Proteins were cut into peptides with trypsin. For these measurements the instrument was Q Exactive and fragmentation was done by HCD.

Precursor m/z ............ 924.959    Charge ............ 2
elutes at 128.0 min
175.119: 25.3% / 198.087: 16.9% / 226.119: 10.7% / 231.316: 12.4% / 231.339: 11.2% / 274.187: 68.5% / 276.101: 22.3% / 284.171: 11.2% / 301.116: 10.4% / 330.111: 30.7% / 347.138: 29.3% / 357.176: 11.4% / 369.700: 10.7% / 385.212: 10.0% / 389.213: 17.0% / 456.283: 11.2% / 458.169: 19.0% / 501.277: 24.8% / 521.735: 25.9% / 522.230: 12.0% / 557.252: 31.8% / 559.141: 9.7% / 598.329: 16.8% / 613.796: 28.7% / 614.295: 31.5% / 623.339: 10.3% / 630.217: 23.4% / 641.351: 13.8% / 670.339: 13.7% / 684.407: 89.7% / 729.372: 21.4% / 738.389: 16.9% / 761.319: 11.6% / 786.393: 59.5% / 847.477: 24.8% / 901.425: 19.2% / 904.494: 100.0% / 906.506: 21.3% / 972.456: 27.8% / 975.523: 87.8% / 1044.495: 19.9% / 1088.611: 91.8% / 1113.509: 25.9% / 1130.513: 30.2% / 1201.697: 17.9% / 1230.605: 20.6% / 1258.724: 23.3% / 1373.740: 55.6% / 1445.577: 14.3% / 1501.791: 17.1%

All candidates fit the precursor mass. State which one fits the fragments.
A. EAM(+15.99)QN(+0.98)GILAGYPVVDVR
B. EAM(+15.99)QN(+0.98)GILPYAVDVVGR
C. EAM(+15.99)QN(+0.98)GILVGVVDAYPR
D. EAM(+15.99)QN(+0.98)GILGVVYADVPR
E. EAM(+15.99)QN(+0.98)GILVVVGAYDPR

Answer: A
Count of matched b and y ions: 13 for A, 8 for B, 8 for C, 8 for D and 8 for E.

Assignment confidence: firm
Ions assigned: 175.119: y1, 274.187: y2, 276.101: internal M(+15.99)Q, 301.116: internal QN(+0.98)G, 330.111: b3-H2O, 347.138: internal AM(+15.99)Q, 389.213: y3, 458.169: b4-H2O, 630.217: b6-H2O, 684.407: y6, 761.319: b7, 847.477: y7, 904.494: y8, 975.523: y9, 1088.611: y10, 1201.697: y11, 1258.724: y12, 1373.740: y13, 1501.791: y14